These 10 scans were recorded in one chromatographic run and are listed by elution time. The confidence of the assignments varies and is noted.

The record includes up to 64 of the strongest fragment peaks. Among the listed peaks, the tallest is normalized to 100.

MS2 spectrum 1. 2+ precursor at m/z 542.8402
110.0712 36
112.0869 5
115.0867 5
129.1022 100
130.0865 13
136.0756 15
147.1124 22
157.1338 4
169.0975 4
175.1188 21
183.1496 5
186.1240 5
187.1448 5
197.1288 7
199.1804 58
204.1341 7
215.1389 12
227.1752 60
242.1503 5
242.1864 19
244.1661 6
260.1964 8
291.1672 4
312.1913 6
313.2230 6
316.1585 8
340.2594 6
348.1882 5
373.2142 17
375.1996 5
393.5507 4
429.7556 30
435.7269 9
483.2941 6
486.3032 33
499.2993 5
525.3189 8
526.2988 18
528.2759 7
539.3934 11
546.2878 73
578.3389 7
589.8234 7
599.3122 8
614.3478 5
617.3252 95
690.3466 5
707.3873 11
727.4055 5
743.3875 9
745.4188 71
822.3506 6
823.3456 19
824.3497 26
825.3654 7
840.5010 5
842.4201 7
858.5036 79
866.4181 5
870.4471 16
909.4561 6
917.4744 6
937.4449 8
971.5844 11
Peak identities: y1-H2O at 129.1022 | y1-NH3 at 130.0865 | y1 at 147.1124 | internal-AP at 169.0975 | y2-H2O at 186.1240 | a2 at 199.1804 | y2 at 204.1341 | b2 at 227.1752 | internal-LK at 242.1864 | y3 at 291.1672 | internal-LKA at 313.2230 | b3 at 340.2594 | y4 at 348.1882 | y8++ at 373.2142 | y9++ at 429.7556 | y6-H2O at 528.2759 | b5 at 539.3934 | y6 at 546.2878 | y7-H2O at 599.3122 | y7 at 617.3252 | y8-H2O at 727.4055 | y8 at 745.4188 | y9-H2O at 840.5010 | y9 at 858.5036 | y10 at 971.5844
Proposed peptide: ILLKAPTGSGK, 0.99
Calculated monoisotopic mass: 1083.6652 Da | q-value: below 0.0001 | From protein: Helicase ATP-dependent domain protein (Amuc_1633, B2UM09) | Protein positions: 26-36 | Species: Akkermansia muciniphila

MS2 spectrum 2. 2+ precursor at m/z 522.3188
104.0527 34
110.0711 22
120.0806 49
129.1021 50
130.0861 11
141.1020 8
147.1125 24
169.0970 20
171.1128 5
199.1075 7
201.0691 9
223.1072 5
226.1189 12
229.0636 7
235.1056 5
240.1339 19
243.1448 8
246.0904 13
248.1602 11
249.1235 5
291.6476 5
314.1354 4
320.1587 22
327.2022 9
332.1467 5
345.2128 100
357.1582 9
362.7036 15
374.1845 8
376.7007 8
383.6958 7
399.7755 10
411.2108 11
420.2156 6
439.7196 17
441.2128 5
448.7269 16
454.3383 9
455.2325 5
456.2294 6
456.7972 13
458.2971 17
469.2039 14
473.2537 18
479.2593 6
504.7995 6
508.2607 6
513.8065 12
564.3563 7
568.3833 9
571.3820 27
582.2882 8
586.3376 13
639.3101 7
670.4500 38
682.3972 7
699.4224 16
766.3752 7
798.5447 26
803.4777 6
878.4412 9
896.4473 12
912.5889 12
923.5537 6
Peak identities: immonium M at 104.0527 | y1-H2O at 129.1021 | y1-NH3 at 130.0861 | y1 at 147.1125 | internal-PT-CO at 171.1128 | internal-PT at 199.1075 | b2-NH3 at 229.0636 | internal-NK at 243.1448 | b2 at 246.0904 | y2 at 248.1602 | y3-H2O at 327.2022 | y3 at 345.2128 | b3-NH3 at 357.1582 | b3 at 374.1845 | y7++ at 399.7755 | internal-KVLI at 454.3383 | b4-NH3 at 456.2294 | y8++ at 456.7972 | y4 at 458.2971 | b4 at 473.2537 | p-NH3++ at 513.8065 | y5 at 571.3820 | b5 at 586.3376 | y6 at 670.4500 | b6-NH3 at 682.3972 | b6 at 699.4224 | y7 at 798.5447 | y8 at 912.5889
Proposed peptide: MNKVLIPTK, 0.99
Calculated monoisotopic mass: 1042.6209 Da | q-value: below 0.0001 | From protein: D-3-phosphoglycerate dehydrogenase (Amuc_0705, B2UQ07) | Protein positions: 1-9 | Species: Akkermansia muciniphila

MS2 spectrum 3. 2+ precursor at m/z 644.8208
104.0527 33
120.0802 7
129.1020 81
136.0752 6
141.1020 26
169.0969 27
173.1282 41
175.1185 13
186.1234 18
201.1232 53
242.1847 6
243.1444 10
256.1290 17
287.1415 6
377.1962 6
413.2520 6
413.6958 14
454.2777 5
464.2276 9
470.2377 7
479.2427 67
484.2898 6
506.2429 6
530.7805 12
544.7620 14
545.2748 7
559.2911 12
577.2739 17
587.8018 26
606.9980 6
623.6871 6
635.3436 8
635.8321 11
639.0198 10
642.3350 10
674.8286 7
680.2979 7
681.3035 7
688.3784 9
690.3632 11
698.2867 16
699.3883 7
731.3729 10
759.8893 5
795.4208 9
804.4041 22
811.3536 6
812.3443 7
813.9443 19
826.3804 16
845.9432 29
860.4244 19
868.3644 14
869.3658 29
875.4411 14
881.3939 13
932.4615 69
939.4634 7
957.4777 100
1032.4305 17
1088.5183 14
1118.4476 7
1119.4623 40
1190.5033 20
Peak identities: immonium M at 104.0527 | immonium F at 120.0802 | a2 at 173.1282 | b2 at 201.1232 | y2-H2O at 242.1847 | y4 at 454.2777 | y9-H2O++ at 470.2377 | y9++ at 479.2427 | y10++ at 544.7620 | y6 at 688.3784 | y8 at 860.4244 | y9-H2O at 939.4634 | y9 at 957.4777 | y10 at 1088.5183
Proposed peptide: SLMPGDSFGHKL, 0.90
Calculated monoisotopic mass: 1287.6282 Da | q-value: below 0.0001 | From protein: Peptidase M42 family protein (Amuc_0537, B2UP05) | Protein positions: 348-359 | Species: Akkermansia muciniphila

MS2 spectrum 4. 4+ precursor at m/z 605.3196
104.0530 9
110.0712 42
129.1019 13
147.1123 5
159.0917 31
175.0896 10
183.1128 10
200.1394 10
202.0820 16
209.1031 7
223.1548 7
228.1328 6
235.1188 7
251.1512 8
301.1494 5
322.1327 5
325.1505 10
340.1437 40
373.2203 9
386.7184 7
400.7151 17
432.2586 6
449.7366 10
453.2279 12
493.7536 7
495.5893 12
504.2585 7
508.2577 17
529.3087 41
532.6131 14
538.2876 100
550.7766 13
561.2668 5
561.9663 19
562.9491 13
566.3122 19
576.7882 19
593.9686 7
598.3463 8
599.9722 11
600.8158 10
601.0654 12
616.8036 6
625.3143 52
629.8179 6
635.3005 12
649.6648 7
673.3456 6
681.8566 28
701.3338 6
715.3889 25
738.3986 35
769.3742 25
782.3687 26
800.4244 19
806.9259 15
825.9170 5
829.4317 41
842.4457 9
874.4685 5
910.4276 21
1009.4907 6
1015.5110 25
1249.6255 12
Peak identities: immonium H at 110.0712 | y1-H2O at 129.1019 | y1 at 147.1123 | immonium W at 159.0917 | a2 at 200.1394 | b2 at 228.1328 | b3-NH3 at 325.1505 | b8-H2O++ at 432.2586 | p-H2O++++ at 600.8158 | p-NH3++++ at 601.0654 | y14++ at 769.3742 | y15++ at 825.9170 | y9 at 874.4685
Proposed peptide: QVNIQGKLPENWHNGADGSLLK, 0.60
Probably co-isolated: MAHILPHWNWPERK (3+, m/z 605.65): b3 at 340.1437 | b4 at 453.2279 | y4 at 529.3087 | b5 at 566.3122 | y5 at 715.3889 | b7 at 800.4244 | y6 at 829.4317 | y7 at 1015.5110 | y9 at 1249.6255

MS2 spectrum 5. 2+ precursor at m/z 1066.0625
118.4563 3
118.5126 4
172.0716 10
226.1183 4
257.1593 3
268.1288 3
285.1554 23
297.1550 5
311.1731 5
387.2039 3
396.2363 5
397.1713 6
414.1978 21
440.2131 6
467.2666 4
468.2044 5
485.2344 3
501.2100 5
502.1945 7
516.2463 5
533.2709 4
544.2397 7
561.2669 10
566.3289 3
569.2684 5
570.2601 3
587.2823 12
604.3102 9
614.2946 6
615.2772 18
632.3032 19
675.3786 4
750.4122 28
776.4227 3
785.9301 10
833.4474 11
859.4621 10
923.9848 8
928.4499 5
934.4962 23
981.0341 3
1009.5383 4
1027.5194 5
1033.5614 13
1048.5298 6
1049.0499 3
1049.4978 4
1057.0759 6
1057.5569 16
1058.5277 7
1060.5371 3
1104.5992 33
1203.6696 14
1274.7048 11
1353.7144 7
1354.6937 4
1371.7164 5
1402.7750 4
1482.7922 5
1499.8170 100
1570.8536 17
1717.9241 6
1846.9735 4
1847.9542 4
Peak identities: b2 at 172.0716 | internal-PQ at 226.1183 | a3 at 257.1593 | b3-NH3 at 268.1288 | b3 at 285.1554 | internal-APQ at 297.1550 | b4-NH3 at 397.1713 | b4 at 414.1978 | a5 at 533.2709 | b5-NH3 at 544.2397 | b5 at 561.2669 | internal-PQAVAV at 566.3289 | a6 at 604.3102 | b6-H2O at 614.2946 | b6-NH3 at 615.2772 | b6 at 632.3032 | y6 at 675.3786 | y15++ at 750.4122 | y7 at 776.4227 | y16++ at 785.9301 | y8 at 833.4474 | y17++ at 859.4621 | y18++ at 923.9848 | b9 at 928.4499 | y9 at 934.4962 | b10 at 1027.5194 | y10 at 1033.5614 | y11 at 1104.5992 | y12 at 1203.6696 | y13 at 1274.7048 | y14 at 1402.7750 | y15-NH3 at 1482.7922 | y15 at 1499.8170 | y16 at 1570.8536 | y17 at 1717.9241 | y18 at 1846.9735
Proposed peptide: NGLEFAPQAVAVTGTGSRLDK, 0.99
Calculated monoisotopic mass: 2130.1069 Da | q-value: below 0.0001 | From protein: Glucose-6-phosphate isomerase (pgi, B2UNS2) | Protein positions: 191-211 | Species: Akkermansia muciniphila

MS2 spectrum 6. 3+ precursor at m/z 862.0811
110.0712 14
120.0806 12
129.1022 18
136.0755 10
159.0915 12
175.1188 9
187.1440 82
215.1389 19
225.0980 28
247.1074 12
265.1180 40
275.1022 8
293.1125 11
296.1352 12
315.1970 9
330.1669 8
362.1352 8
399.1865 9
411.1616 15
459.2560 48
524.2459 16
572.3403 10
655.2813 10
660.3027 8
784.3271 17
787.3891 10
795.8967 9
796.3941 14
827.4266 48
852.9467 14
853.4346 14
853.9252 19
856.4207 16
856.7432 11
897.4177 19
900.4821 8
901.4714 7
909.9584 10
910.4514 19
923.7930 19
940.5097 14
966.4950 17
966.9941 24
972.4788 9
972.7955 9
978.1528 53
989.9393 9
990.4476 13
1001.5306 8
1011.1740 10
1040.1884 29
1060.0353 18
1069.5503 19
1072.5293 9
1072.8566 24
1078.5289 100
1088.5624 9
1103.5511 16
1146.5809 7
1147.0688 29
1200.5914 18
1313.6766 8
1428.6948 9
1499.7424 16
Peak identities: immonium H at 110.0712 | y1-H2O at 129.1022 | immonium Y at 136.0755 | immonium W at 159.0915 | a2 at 265.1180 | b2-H2O at 275.1022 | b2 at 293.1125 | b3-H2O at 362.1352 | y4 at 459.2560 | y5 at 572.3403 | y15-NH3++ at 787.3891 | y15++ at 795.8967 | y15++ 13C at 796.3941 | p-NH3+++ at 856.4207 | y9 at 900.4821 | y17++ at 909.9584 | y18++ at 966.4950 | y18++ 13C at 966.9941 | y10 at 1001.5306 | y11 at 1088.5624 | y21++ at 1146.5809
Proposed peptide: EYSSWLDIHVEHSTAGAELPQSK, 0.90
Calculated monoisotopic mass: 2583.2241 Da | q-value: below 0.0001 | From protein: Molecular chaperone (Amuc_1789, B2UMQ1) | Protein positions: 58-80 | Species: Akkermansia muciniphila

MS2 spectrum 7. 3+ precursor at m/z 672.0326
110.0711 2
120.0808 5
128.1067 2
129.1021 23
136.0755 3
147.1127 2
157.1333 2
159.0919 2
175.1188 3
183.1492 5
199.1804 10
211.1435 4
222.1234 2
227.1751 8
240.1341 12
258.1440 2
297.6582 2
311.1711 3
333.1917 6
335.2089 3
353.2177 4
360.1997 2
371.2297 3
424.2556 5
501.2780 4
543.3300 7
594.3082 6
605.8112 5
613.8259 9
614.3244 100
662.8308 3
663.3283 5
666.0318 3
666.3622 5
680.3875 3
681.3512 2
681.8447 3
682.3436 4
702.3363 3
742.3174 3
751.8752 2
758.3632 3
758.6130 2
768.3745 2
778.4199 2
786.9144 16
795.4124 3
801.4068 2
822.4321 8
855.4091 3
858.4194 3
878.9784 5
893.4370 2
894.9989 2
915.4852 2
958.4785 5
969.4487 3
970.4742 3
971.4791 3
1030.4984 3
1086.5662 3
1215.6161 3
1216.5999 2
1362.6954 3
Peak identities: immonium H at 110.0711 | immonium F at 120.0808 | y1-H2O at 129.1021 | immonium Y at 136.0755 | y1 at 147.1127 | immonium W at 159.0919 | b2-H2O at 240.1341 | b2 at 258.1440 | y2 at 333.1917 | b3-H2O at 353.2177 | b3 at 371.2297 | b4-H2O at 424.2556 | y4 at 543.3300 | p-H2O+++ at 666.0318 | p-NH3+++ at 666.3622 | y5 at 680.3875 | y10++ at 681.8447 | y10++ 13C at 682.3436 | y12++ at 786.9144 | y6 at 795.4124 | y13++ at 822.4321 | y14++ at 878.9784 | y7 at 958.4785 | y8 at 1086.5662 | y9 at 1215.6161 | y10 at 1362.6954
Proposed peptide: EKLAPIFEKYDHPLWK, 0.99
Calculated monoisotopic mass: 2013.0724 Da | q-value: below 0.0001 | From protein: Glycosyl hydrolase family 109 protein 1 (Amuc_0017, B2UL75) | Protein positions: 385-400 | Species: Akkermansia muciniphila
Probably co-isolated: LIVPLNMRDGSVICIGKGNEEFNSSSPHGAGR (5+, m/z 671.74): y1 at 175.1188 | b2 at 227.1751 | y4 at 360.1997 | y6 at 594.3082 | y8 at 768.3745 | y9 at 855.4091 | y10 at 969.4487

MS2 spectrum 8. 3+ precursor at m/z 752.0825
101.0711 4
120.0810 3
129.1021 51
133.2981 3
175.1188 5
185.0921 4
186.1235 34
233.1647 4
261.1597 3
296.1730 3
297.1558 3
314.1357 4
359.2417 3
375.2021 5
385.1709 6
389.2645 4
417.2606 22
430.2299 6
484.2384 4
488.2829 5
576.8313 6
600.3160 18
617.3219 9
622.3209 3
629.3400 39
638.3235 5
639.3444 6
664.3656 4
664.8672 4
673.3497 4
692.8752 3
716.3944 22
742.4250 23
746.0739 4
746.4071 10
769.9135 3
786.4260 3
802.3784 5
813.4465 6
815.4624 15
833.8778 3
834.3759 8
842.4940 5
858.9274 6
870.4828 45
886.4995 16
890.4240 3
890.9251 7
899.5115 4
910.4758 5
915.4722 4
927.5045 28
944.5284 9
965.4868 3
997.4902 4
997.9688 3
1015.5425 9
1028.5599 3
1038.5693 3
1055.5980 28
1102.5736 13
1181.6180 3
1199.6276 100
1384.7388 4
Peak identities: immonium Q at 101.0711 | immonium F at 120.0810 | y1 at 175.1188 | internal-PS at 185.0921 | internal-GK at 186.1235 | internal-FL-CO at 233.1647 | internal-FL at 261.1597 | internal-PSE at 314.1357 | y3 at 359.2417 | internal-PSEA at 385.1709 | a3 at 389.2645 | b3 at 417.2606 | internal-PSEAV at 484.2384 | y4 at 488.2829 | b10++ at 576.8313 | y11++ at 600.3160 | y5 at 617.3219 | b5 at 629.3400 | internal-PDLQGK at 639.3444 | y12++ at 664.3656 | y12++ 13C at 664.8672 | y13++ at 692.8752 | y6 at 716.3944 | b6 at 742.4250 | p-H2O+++ at 746.0739 | p-NH3+++ at 746.4071 | b14++ at 769.9135 | y15++ at 813.4465 | y7 at 815.4624 | a7 at 842.4940 | b7 at 870.4828 | y8 at 886.4995 | a8 at 899.5115 | b8-NH3 at 910.4758 | b8 at 927.5045 | y9 at 1015.5425 | b9-NH3 at 1038.5693 | b9 at 1055.5980 | y10 at 1102.5736 | y11-H2O at 1181.6180 | y11 at 1199.6276 | y13 at 1384.7388
Proposed peptide: RFLPDLQGKPSEAVVEELAR, 0.99
Calculated monoisotopic mass: 2253.2117 Da | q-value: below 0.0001

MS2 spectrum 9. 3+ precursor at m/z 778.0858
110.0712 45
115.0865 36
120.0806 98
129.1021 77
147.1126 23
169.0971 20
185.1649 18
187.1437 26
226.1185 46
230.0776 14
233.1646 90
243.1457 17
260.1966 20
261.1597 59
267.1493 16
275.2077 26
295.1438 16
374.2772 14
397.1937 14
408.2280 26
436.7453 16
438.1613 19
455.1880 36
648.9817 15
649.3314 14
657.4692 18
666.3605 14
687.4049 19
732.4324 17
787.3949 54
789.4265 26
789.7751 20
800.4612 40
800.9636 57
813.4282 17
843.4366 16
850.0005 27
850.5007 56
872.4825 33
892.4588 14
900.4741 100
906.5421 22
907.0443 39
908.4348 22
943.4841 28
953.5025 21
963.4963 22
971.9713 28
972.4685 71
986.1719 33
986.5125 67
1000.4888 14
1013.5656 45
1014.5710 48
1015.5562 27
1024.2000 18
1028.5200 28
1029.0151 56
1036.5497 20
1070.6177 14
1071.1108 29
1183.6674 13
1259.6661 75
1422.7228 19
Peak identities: immonium F at 120.0806 | y1-H2O at 129.1021 | y1 at 147.1126 | a2 at 233.1646 | y2 at 260.1966 | b2 at 261.1597 | b3 at 408.2280 | y6 at 732.4324 | b17-NH3++ at 1028.5200 | b17-NH3++ 13C at 1029.0151 | y17++ at 1036.5497 | y11 at 1259.6661 | y12 at 1422.7228
Proposed peptide: FLFFLNKYPSNTQMLLDLK, 0.90
Calculated monoisotopic mass: 2331.2337 Da | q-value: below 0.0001 | From protein: Transcription termination factor Rho (rho, B2UQ10) | Protein positions: 638-656 | Species: Akkermansia muciniphila

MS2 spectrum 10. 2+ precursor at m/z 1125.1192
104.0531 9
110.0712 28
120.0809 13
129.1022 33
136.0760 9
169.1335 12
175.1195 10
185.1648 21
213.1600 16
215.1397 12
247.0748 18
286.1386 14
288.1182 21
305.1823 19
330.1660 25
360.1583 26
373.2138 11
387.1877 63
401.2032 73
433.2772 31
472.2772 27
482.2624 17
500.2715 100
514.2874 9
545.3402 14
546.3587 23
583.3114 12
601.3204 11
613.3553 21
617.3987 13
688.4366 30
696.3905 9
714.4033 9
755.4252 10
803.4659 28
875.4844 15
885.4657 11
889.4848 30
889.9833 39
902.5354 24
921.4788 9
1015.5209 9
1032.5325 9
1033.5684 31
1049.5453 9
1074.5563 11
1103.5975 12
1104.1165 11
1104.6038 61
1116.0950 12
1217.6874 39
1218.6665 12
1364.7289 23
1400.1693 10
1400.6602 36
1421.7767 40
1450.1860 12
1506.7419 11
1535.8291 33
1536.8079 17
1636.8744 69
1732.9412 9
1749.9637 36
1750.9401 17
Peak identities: immonium M at 104.0531 | immonium F at 120.0809 | y1-H2O at 129.1022 | internal-VI-CO at 185.1648 | internal-VI at 213.1600 | b2 at 215.1397 | internal-DAV at 286.1386 | internal-TDA at 288.1182 | y3 at 305.1823 | b3 at 330.1660 | internal-TDAV at 387.1877 | b4 at 401.2032 | y4 at 433.2772 | a5 at 472.2772 | b5-H2O at 482.2624 | b5 at 500.2715 | y5 at 546.3587 | b6 at 613.3553 | y6 at 617.3987 | y7 at 688.4366 | b7-H2O at 696.3905 | b7 at 714.4033 | y8 at 803.4659 | y17++ at 875.4844 | b9 at 885.4657 | y9 at 902.5354 | b10-NH3 at 1015.5209 | b10 at 1032.5325 | y10 at 1033.5684 | y11 at 1104.6038 | p-H2O++ at 1116.0950 | y12 at 1217.6874 | y14 at 1421.7767 | y15 at 1535.8291 | y16 at 1636.8744 | y17-NH3 at 1732.9412 | y17 at 1749.9637
Proposed peptide: ITDAVITNGFLAMVDAAIKTGK, 0.99
Calculated monoisotopic mass: 2248.2137 Da | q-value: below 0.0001 | From protein: Tetratricopeptide TPR_2 repeat protein (Amuc_0544, B2UP12) | Protein positions: 195-216 | Species: Akkermansia muciniphila

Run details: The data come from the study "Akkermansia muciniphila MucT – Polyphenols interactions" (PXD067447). Sample organism: Akkermansia muciniphila ATCC BAA-835. Protease for the digest: trypsin. Fragmentation was carried out by HCD, with Orbitrap Exploris 480 as the instrument.